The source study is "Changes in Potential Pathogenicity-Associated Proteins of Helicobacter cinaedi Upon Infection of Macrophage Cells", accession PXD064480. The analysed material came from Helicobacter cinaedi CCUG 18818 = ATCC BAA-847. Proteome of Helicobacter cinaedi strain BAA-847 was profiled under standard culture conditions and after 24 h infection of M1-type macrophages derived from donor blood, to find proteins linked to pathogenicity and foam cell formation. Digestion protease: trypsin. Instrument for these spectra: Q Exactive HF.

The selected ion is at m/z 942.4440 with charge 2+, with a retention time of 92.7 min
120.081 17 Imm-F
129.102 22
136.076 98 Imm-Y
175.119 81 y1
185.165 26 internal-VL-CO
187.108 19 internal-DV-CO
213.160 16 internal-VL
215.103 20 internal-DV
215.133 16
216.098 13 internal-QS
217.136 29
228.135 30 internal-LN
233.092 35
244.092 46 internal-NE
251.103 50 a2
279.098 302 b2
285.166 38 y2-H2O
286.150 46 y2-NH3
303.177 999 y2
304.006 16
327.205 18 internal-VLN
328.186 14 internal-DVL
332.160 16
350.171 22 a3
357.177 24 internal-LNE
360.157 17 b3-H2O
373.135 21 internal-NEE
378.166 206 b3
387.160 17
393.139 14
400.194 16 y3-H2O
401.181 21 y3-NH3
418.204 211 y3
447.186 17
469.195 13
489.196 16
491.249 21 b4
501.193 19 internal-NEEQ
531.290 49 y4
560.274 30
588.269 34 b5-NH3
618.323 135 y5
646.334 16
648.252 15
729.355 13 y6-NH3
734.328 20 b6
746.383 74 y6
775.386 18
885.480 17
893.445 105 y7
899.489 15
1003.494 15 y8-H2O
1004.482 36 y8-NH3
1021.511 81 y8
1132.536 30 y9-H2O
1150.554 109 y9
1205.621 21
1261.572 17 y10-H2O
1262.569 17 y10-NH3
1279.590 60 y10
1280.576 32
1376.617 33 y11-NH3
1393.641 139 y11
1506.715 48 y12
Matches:
1) YDVLNEEQFQSIN(deam)QR - 99%
Molecular formula: C81H122N22O30; Error: +2.0 ppm; Backbone bonds with an ion: 13 of 14; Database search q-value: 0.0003; Source protein: Multifunctional fusion protein (rpoB, A0ABN0B7Z4); Residues: 1545-1559; Organism: Helicobacter cinaedi; Precursor neutral mass: 1882.873 Da